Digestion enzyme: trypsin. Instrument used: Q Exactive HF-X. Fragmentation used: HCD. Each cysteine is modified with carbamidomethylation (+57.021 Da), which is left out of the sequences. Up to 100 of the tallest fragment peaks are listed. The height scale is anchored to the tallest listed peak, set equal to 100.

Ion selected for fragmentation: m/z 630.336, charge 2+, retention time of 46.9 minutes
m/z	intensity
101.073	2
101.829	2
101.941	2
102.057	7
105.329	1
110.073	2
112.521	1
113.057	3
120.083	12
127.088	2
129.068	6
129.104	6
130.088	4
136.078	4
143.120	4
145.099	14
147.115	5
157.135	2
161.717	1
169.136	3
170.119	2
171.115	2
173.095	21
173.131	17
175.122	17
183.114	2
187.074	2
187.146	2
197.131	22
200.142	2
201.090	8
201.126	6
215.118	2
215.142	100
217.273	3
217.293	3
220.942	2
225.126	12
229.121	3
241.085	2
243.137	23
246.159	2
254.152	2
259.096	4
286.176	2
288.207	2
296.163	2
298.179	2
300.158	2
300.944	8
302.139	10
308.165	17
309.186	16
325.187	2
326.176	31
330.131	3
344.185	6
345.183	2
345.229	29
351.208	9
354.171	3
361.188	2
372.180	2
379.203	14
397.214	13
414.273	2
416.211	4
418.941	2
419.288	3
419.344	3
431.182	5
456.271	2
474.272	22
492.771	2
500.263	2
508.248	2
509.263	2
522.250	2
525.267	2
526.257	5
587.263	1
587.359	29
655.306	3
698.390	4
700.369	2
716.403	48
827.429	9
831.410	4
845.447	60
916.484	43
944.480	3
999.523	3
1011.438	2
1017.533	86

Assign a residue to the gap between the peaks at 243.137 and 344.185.
A difference of 101.048 is observed; it matches threonine (T), residue mass 101.048.

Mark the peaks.
y1 +R 175.12; y2 +I 288.21; y3 +G 345.23; y4 +E 474.27; y5 +L 587.36; y6 +E 716.40; y7 +E 845.45; y8 +A 916.48; y9 +T 1017.53; b2 +EI 243.14; b3 +T 344.19; y6-H2O 698.39; y7-H2O 827.43; y9-H2O 999.52; y9-H2O^2 500.26; b2-H2O 225.13; b3-H2O 326.18; b4-H2O 397.21; b5-H2O 526.26; b6-H2O 655.31; a1 102.06; a2 215.14; int. GI-CO 143.12; int. TA-CO 145.10; int. GI 171.12; int. TA 173.10; int. EG 187.07; int. AE 201.09; int. EE-H2O 241.09; int. EE 259.10; int. LEG 300.16; int. TAE 302.14; int. AEE 330.13; int. EEL-H2O 354.17; int. EEL 372.18; int. TAEE 431.18

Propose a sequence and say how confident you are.
EITAEELEGIR
Assignment confidence: high, 99%
Next best: none in contention

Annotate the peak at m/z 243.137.
m/z 243.137, ion b2, the first 2 residues (EI), charge 1+.

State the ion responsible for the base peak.
m/z 215.142: a2, the first 2 residues (EI), charge 1+, minus CO.

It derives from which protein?
D-alanine--D-alanyl carrier protein ligase (dltA, A0AAW9K4U0, Carnobacterium maltaromaticum), residues 120 to 130.

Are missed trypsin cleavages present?
It has none.